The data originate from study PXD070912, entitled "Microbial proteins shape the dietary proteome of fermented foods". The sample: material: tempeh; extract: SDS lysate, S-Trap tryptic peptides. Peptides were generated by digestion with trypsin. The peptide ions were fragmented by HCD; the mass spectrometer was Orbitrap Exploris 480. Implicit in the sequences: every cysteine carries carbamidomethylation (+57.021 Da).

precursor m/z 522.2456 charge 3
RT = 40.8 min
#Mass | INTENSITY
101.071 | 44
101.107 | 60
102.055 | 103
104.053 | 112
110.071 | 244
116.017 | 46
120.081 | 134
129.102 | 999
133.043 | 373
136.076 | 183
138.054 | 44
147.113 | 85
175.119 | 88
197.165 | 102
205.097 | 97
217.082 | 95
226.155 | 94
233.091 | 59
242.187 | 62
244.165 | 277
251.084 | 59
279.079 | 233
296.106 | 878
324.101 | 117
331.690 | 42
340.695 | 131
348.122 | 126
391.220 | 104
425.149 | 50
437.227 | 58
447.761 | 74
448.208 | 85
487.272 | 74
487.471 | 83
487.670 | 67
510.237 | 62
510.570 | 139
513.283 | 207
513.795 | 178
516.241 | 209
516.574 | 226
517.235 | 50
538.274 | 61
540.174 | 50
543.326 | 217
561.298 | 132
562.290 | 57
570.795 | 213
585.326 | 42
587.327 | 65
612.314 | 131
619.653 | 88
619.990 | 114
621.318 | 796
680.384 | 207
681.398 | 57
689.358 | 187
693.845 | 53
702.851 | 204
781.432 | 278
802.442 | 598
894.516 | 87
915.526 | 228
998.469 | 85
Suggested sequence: CYTDMITHGNKPK
Reliability: 99%
Modifications: only the fixed ones
Molecular formula: C66H105N19O21S2
Backbone bonds with an ion: 10 of 12
Neutral mass: 1563.715 Da
Residues whose order the peaks leave open: G9-K11
Fragment assignments: 101.107 -> imm(K), 104.053 -> imm(M), 110.071 -> imm(H), 129.102 -> y1-H2O, 133.043 -> a1, 136.076 -> imm(Y), 147.113 -> y1, 217.082 -> TD internal, 226.155 -> y2-H2O, 244.165 -> y2, 296.106 -> a2, 324.101 -> b2, 340.695 -> y6²⁺, 348.122 -> TDM internal, 391.220 -> y7²⁺, 425.149 -> b3, 437.227 -> HGNK internal, 447.761 -> y8²⁺, 513.283 -> y9²⁺, 516.241 -> prec-H2O³⁺, 516.574 -> prec-NH3³⁺, 540.174 -> b4, 543.326 -> y5, 570.795 -> y10²⁺, 612.314 -> y11-H2O²⁺, 621.318 -> y11²⁺, 680.384 -> y6, 693.845 -> y12-H2O²⁺, 702.851 -> y12²⁺, 781.432 -> y7, 894.516 -> y8